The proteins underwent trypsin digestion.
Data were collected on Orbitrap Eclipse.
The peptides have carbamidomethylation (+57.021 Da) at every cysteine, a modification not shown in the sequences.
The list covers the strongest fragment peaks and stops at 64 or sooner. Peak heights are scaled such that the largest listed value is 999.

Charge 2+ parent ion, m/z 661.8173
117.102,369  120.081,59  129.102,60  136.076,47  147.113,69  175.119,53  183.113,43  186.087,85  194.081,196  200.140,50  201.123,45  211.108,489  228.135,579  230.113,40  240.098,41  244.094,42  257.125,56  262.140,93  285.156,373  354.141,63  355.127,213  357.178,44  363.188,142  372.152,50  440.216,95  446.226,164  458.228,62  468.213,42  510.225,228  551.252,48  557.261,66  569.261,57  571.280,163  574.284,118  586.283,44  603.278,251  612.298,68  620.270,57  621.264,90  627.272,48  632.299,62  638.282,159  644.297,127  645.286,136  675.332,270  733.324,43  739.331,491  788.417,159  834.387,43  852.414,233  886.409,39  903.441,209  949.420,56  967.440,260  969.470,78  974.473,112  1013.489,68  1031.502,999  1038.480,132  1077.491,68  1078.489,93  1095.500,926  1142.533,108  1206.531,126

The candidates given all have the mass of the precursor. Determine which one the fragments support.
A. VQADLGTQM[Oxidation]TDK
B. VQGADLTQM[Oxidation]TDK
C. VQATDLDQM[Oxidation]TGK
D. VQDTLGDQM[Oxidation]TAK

Select B (VQGADLTQM[Oxidation]TDK). Per candidate, the matched b and y ions number 8 for A, 12 for B, 3 for C and 4 for D.

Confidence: 0.99
Peak annotations: {"147.113": "y1", "262.140": "y2", "363.188": "y3", "510.225": "y4", "638.282": "y5", "739.331": "y6", "852.414": "y7", "967.440": "y8", "1038.480": "y9", "1095.500": "y10", "228.135": "b2", "285.156": "b3", "129.102": "y1-H2O", "446.226": "y4-CH4SO", "574.284": "y5-CH4SO", "620.270": "y5-H2O", "675.332": "y6-CH4SO", "788.417": "y7-CH4SO", "903.441": "y8-CH4SO", "1031.502": "y10-CH4SO", "1077.491": "y10-H2O", "1206.531": "y11-NH3", "603.278": "y11-H2O²⁺", "211.108": "b2-NH3", "200.140": "a2", "186.087": "internal QG", "230.113": "internal TQ", "244.094": "internal GAD", "257.125": "internal QGA", "357.178": "internal GADL", "372.152": "internal QGAD", "458.228": "internal DLTQ"}